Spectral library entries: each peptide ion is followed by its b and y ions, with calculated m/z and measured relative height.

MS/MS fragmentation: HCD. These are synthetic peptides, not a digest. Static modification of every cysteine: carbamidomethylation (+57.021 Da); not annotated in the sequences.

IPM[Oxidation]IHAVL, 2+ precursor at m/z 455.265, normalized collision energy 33
796.439 67 (y7)
778.428 11 (b7)
699.386 21 (y6)
679.360 64 (b6)
608.323 65 (b5)
552.350 16 (y5)
471.264 10 (b4)
439.266 42 (y4)
398.723 100 (y7++)
389.718 10 (b7++)
358.180 47 (b3)
340.183 56 (b6++)
304.665 98 (b5++)
302.207 2 (y3)
231.170 52 (y2)
211.144 13 (b2)
132.102 49 (y1)

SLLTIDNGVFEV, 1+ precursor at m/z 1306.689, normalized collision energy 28
1189.610 27 (b11)
1060.567 25 (b10)
913.499 65 (b9)
814.430 100 (b8)
643.366 30 (b6)
528.339 36 (b5)
415.255 70 (b4)
394.197 51 (y3)
314.207 35 (b3)
201.123 19 (b2)

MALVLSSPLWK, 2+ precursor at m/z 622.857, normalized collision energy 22
1113.667 5 (y10)
1098.602 3 (b10)
1042.630 15 (y9)
929.545 32 (y8)
912.522 3 (b9)
830.477 79 (y7)
717.393 100 (y6)
702.385 5 (b7)
630.361 46 (y5)
615.353 18 (b6)
543.329 11 (y4)
528.321 38 (b5)
521.818 16 (y9++)
415.237 49 (b4)
333.192 4 (y2)
316.169 45 (b3)
203.085 19 (b2)
147.113 7 (y1)

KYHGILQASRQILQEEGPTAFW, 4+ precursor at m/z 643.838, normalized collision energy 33
1111.090 5 (b20++)
1075.571 2 (b19++)
976.521 29 (b17++)
948.010 30 (b16++)
911.510 1 (b8)
883.489 18 (b15++)
840.473 2 (b7)
818.968 25 (b14++)
754.938 28 (b13++)
717.383 3 (b19+++)
712.414 3 (b6)
698.396 20 (b12++)
651.350 3 (b17+++)
641.854 7 (b11++)
632.343 3 (b16+++)
599.330 6 (b5)
589.328 5 (b15+++)
577.825 3 (b10++)
546.314 5 (b14+++)
503.628 2 (b13+++)
486.246 2 (b4)
465.933 2 (b12+++)
456.259 1 (b8++)
429.224 6 (b3)
428.239 2 (b11+++)
420.740 3 (b7++)
356.711 1 (b6++)
352.166 38 (y2)
300.169 1 (b5++)
292.166 2 (b2)
205.097 100 (y1)

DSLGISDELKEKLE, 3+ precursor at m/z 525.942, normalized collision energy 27
1090.563 2 (y9)
1003.531 1 (y8)
888.504 1 (y7)
759.461 1 (y6)
730.896 1 (y13++)
687.380 29 (y12++)
646.377 2 (y5)
630.838 100 (y11++)
602.327 14 (y10++)
545.785 23 (y9++)
518.282 2 (y4)
502.269 2 (y8++)
486.256 1 (b5)
444.755 1 (y7++)
389.239 1 (y3)
380.234 1 (y6++)
373.172 5 (b4)
323.692 1 (y5++)
316.150 2 (b3)
261.145 4 (y2)
203.066 11 (b2)
148.060 3 (y1)

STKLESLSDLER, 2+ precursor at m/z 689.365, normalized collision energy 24
1203.610 4 (b11)
1189.642 8 (y10)
1074.568 1 (b10)
1061.547 88 (y9)
961.484 8 (b9)
948.463 100 (y8)
846.457 4 (b8)
819.421 67 (y7)
759.425 9 (b7)
732.389 19 (y6)
646.341 11 (b6)
645.849 14 (y11++)
619.305 32 (y5)
595.325 95 (y10++)
559.309 29 (b5)
532.273 8 (y4)
430.266 45 (b4)
417.246 16 (y3)
317.182 20 (b3)
304.162 3 (y2)
189.087 6 (b2)
175.119 8 (y1)

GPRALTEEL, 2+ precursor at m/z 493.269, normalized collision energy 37
854.437 43 (b8)
725.394 100 (b7)
596.352 31 (b6)
495.304 23 (b5)
382.220 13 (b4)
363.201 1 (b7++)
311.183 16 (b3)
298.679 4 (b6++)
261.145 2 (y2)
155.081 3 (b2)
132.102 65 (y1)

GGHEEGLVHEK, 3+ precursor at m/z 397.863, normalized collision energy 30
779.368 14 (b8)
680.300 42 (b7)
567.216 100 (b6)
512.283 60 (y4)
510.194 13 (b5)
413.214 100 (y3)
381.152 9 (b4)
276.155 39 (y2)
256.645 24 (y4++)
252.109 6 (b3)
207.111 33 (y3++)
147.113 32 (y1)

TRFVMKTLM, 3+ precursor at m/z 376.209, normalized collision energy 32
763.428 32 (b6)
635.333 36 (b5)
504.293 48 (b4)
492.285 23 (y4)
405.224 98 (b3)
263.142 14 (y2)
258.156 95 (b2)
150.058 100 (y1)

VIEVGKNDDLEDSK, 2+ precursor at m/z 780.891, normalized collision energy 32
1461.707 2 (y13)
1414.670 1 (b13)
1348.623 38 (y12)
1327.638 12 (b12)
1219.580 37 (y11)
1212.611 3 (b11)
1120.512 94 (y10)
1083.568 2 (b10)
1063.490 17 (y9)
970.484 10 (b9)
935.395 47 (y8)
855.457 5 (b8)
821.352 16 (y7)
740.430 3 (b7)
731.357 28 (y13++)
706.325 21 (y6)
674.815 40 (y12++)
664.322 1 (b12++)
626.387 2 (b6)
610.294 38 (y11++)
591.298 33 (y5)
560.759 22 (y10++)
532.249 7 (y9++)
498.292 3 (b5)
478.214 16 (y4)
441.271 7 (b4)
349.172 30 (y3)
342.202 100 (b3)
234.145 80 (y2)
213.160 99 (b2)
147.113 16 (y1)

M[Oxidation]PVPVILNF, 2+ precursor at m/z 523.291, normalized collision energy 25
880.496 25 (b8)
766.453 42 (b7)
653.369 100 (b6)
540.285 26 (b5)
393.213 6 (y3)
344.164 24 (b3)
280.129 38 (y2)
245.095 9 (b2)
166.086 42 (y1)

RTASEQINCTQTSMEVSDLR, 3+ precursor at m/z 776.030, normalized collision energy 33
1266.599 19 (y11)
1165.552 26 (y10)
1161.532 17 (b10)
1060.484 18 (b9)
1037.493 78 (y9)
936.445 73 (y8)
900.453 54 (b8)
849.413 50 (y7)
786.410 69 (b7)
718.373 47 (y6)
673.326 98 (b6)
589.330 30 (y5)
545.268 32 (b5)
530.746 19 (b9++)
490.262 26 (y4)
450.730 6 (b8++)
403.230 15 (y3)
329.193 6 (b3)
288.203 100 (y2)
175.119 32 (y1)

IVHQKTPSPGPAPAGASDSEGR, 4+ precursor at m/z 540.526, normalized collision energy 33
849.370 17 (y9)
778.333 37 (y8)
777.363 9 (y17++)
755.412 6 (b16++)
721.311 8 (y7)
719.894 36 (b15++)
691.383 8 (b14++)
650.274 60 (y6)
607.338 100 (b12++)
563.242 39 (y5)
523.293 15 (b10++)
480.265 3 (b15+++)
473.715 5 (y10++)
448.215 47 (y4)
437.579 3 (b13+++)
361.183 8 (y3)
350.219 11 (b3)
325.641 9 (y6++)
232.140 12 (y2)
175.119 6 (y1)

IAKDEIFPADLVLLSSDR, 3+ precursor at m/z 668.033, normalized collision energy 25
1425.799 4 (b13)
1312.715 16 (b12)
1213.646 24 (b11)
1185.647 3 (y11)
1100.562 24 (b10)
1088.595 4 (y10)
1017.557 11 (y9)
902.531 4 (y8)
817.445 40 (b7)
789.446 34 (y7)
713.403 18 (b13++)
690.378 100 (y6)
670.377 16 (b6)
666.862 8 (y12++)
656.861 33 (b12++)
607.327 44 (b11++)
593.327 39 (y11++)
577.294 83 (y5)
557.293 9 (b5)
550.785 32 (b10++)
464.210 76 (y4)
395.227 4 (y7++)
377.178 22 (y3)
345.693 4 (y6++)
290.146 3 (y2)
185.128 3 (b2)
175.119 4 (y1)